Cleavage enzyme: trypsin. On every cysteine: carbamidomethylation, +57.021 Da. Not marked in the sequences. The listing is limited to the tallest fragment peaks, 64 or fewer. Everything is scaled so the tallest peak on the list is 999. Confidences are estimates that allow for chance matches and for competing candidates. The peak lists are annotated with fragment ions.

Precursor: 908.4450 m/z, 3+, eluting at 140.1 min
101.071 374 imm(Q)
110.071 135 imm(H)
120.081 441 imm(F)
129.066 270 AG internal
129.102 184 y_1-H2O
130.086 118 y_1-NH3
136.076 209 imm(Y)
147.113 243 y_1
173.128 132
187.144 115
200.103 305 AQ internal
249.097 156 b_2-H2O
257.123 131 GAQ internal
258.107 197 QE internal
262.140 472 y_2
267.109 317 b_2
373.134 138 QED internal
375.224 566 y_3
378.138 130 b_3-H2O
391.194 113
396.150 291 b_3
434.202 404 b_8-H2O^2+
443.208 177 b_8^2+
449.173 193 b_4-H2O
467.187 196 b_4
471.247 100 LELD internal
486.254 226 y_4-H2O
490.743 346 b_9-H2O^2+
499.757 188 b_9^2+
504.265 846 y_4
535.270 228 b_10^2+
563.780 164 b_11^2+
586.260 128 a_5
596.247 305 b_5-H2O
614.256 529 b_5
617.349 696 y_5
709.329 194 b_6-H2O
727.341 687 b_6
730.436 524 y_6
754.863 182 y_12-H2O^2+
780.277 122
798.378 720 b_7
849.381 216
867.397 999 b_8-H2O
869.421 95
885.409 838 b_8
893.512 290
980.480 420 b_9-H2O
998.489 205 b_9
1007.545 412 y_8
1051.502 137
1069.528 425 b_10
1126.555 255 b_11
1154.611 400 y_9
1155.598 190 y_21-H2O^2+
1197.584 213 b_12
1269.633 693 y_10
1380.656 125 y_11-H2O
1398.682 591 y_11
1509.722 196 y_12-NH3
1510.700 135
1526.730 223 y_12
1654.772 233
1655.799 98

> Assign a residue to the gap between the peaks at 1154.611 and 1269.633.
Gap: 115.022 | Match: aspartate (D) | Residue mass: 115.027

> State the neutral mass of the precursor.
2722.313 Da, calculated as (m/z − 1.00728) × 3.

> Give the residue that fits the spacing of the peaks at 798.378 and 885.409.
Taking the difference yields 87.031, in agreement with serine (S), residue mass 87.032.

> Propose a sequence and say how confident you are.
{"EHEAFLASLAGAQEDFNYLLELDK": "very high, 99%"}

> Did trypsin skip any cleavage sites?
No missed cleavages.

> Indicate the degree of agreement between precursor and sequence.
m/z calculated: 908.4448. Resulting error: +0.2 ppm.

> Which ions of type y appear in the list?
y1, y2, y3, y4, y5, y6, y8, y9, y10, y11 and y12.

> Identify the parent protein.
Spectrin alpha chain, erythrocytic 1 (Spta1, P08032), residues 2080 to 2103.